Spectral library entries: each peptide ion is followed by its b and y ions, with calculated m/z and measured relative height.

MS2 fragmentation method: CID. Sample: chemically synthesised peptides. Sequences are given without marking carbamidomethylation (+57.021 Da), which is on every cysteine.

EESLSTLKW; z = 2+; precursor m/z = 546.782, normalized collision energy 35
mz: 205.097, int: 79.1 "y1"
mz: 259.092, int: 10.0 "b2"
mz: 333.192, int: 74.8 "y2"
mz: 346.124, int: 2.8 "b3"
mz: 374.224, int: 0.8 "y6^2+"
mz: 417.740, int: 9.4 "y7^2+"
mz: 444.737, int: 3.2 "b8^2+"
mz: 446.276, int: 28.8 "y3"
mz: 459.209, int: 3.1 "b4"
mz: 482.261, int: 2.0 "y8^2+"
mz: 634.356, int: 100.0 "y5"
mz: 647.288, int: 1.9 "b6"
mz: 747.440, int: 8.4 "y6"
mz: 760.372, int: 15.2 "b7"
mz: 834.472, int: 29.0 "y7"
mz: 888.467, int: 47.0 "b8"
mz: 963.515, int: 0.6 "y8"

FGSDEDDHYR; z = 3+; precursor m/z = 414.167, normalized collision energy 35
mz: 175.119, int: 1.3 "y1"
mz: 205.097, int: 11.2 "b2"
mz: 238.124, int: 4.0 "y3^2+"
mz: 292.129, int: 1.8 "b3"
mz: 295.638, int: 17.6 "y4^2+"
mz: 338.182, int: 4.3 "y2"
mz: 353.151, int: 3.1 "y5^2+"
mz: 407.156, int: 4.5 "b4"
mz: 417.672, int: 1.7 "y6^2+"
mz: 452.159, int: 0.8 "b8^2+"
mz: 475.186, int: 9.8 "y7^2+"
mz: 475.241, int: 9.8 "y3"
mz: 518.702, int: 68.1 "y8^2+"
mz: 533.691, int: 0.5 "b9^2+"
mz: 536.199, int: 0.7 "b5"
mz: 547.213, int: 100.0 "y9^2+"
mz: 590.268, int: 0.6 "y4"
mz: 651.226, int: 3.0 "b6"
mz: 705.295, int: 0.7 "y5"
mz: 766.253, int: 0.2 "b7"
mz: 834.338, int: 0.3 "y6"
mz: 949.365, int: 0.1 "y7"

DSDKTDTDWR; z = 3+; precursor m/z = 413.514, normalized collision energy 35
mz: 175.119, int: 29.1 "y1"
mz: 181.103, int: 2.1 "y2^2+"
mz: 203.066, int: 16.9 "b2"
mz: 223.598, int: 2.6 "b4^2+"
mz: 238.616, int: 6.8 "y3^2+"
mz: 274.122, int: 2.6 "b5^2+"
mz: 289.140, int: 17.0 "y4^2+"
mz: 318.093, int: 4.2 "b3"
mz: 331.635, int: 7.3 "b6^2+"
mz: 346.654, int: 4.1 "y5^2+"
mz: 361.198, int: 45.6 "y2"
mz: 382.159, int: 17.0 "b7^2+"
mz: 397.177, int: 20.8 "y6^2+"
mz: 439.672, int: 9.6 "b8^2+"
mz: 446.188, int: 3.1 "b4"
mz: 461.225, int: 13.1 "y7^2+"
mz: 476.225, int: 25.2 "y3"
mz: 518.738, int: 100.0 "y8^2+"
mz: 532.712, int: 3.3 "b9^2+"
mz: 547.236, int: 5.6 "b5"
mz: 562.254, int: 16.5 "y9^2+"
mz: 577.273, int: 10.6 "y4"
mz: 662.263, int: 17.4 "b6"
mz: 692.300, int: 1.3 "y5"
mz: 763.310, int: 1.5 "b7"
mz: 793.348, int: 1.2 "y6"
mz: 878.337, int: 0.5 "b8"

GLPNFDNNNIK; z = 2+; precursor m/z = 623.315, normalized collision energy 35
mz: 260.197, int: 0.6 "y2"
mz: 268.166, int: 0.2 "b3"
mz: 359.180, int: 0.4 "y6^2+"
mz: 374.240, int: 0.6 "y3"
mz: 382.208, int: 0.4 "b4"
mz: 488.283, int: 1.1 "y4"
mz: 529.277, int: 7.8 "b5"
mz: 538.262, int: 100.0 "y9^2+"
mz: 594.804, int: 9.9 "y10^2+"
mz: 602.326, int: 1.6 "y5"
mz: 644.304, int: 0.4 "b6"
mz: 717.353, int: 2.8 "y6"
mz: 758.347, int: 0.9 "b7"
mz: 864.421, int: 1.4 "y7"
mz: 872.390, int: 0.4 "b8"
mz: 978.464, int: 0.5 "y8"
mz: 986.433, int: 0.2 "b9"
mz: 1075.517, int: 1.3 "y9"
mz: 1099.517, int: 2.0 "b10"

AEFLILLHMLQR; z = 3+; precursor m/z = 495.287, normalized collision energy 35
mz: 175.119, int: 0.9 "y1"
mz: 201.087, int: 19.6 "b2"
mz: 303.178, int: 2.2 "y2"
mz: 342.684, int: 3.6 "y5^2+"
mz: 348.155, int: 7.0 "b3"
mz: 399.226, int: 5.8 "y6^2+"
mz: 416.262, int: 1.0 "y3"
mz: 455.768, int: 15.3 "y7^2+"
mz: 461.239, int: 7.0 "b4"
mz: 469.279, int: 3.7 "b8^2+"
mz: 512.310, int: 17.6 "y8^2+"
mz: 547.302, int: 2.0 "y4"
mz: 568.852, int: 31.3 "y9^2+"
mz: 574.324, int: 4.0 "b5"
mz: 591.341, int: 1.0 "b10^2+"
mz: 642.386, int: 100.0 "y10^2+"
mz: 655.370, int: 0.1 "b11^2+"
mz: 684.361, int: 0.6 "y5"
mz: 687.408, int: 2.1 "b6"
mz: 706.908, int: 4.8 "y11^2+"
mz: 797.445, int: 0.3 "y6"
mz: 800.492, int: 0.7 "b7"
mz: 910.529, int: 0.1 "y7"
mz: 937.551, int: 0.3 "b8"
mz: 1023.613, int: 0.1 "y8"
mz: 1068.591, int: 0.2 "b9"

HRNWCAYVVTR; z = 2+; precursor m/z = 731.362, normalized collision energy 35
mz: 276.167, int: 15.4 "y2"
mz: 294.167, int: 16.9 "b2"
mz: 319.187, int: 2.8 "y5^2+"
mz: 354.706, int: 3.0 "y6^2+"
mz: 375.235, int: 7.1 "y3"
mz: 408.210, int: 5.4 "b3"
mz: 413.182, int: 12.9 "b6^2+"
mz: 474.303, int: 10.1 "y4"
mz: 494.714, int: 35.4 "b7^2+"
mz: 544.248, int: 50.7 "b8^2+"
mz: 593.782, int: 17.0 "b9^2+"
mz: 594.290, int: 11.8 "b4"
mz: 637.367, int: 9.1 "y5"
mz: 644.306, int: 20.4 "b10^2+"
mz: 662.833, int: 24.2 "y10^2+"
mz: 708.404, int: 27.8 "y6"
mz: 754.320, int: 4.4 "b5"
mz: 825.357, int: 10.9 "b6"
mz: 868.435, int: 21.3 "y7"
mz: 988.421, int: 20.8 "b7"
mz: 1054.514, int: 33.5 "y8"
mz: 1087.489, int: 32.1 "b8"
mz: 1168.557, int: 100.0 "y9"
mz: 1186.557, int: 26.5 "b9"
mz: 1287.605, int: 16.8 "b10"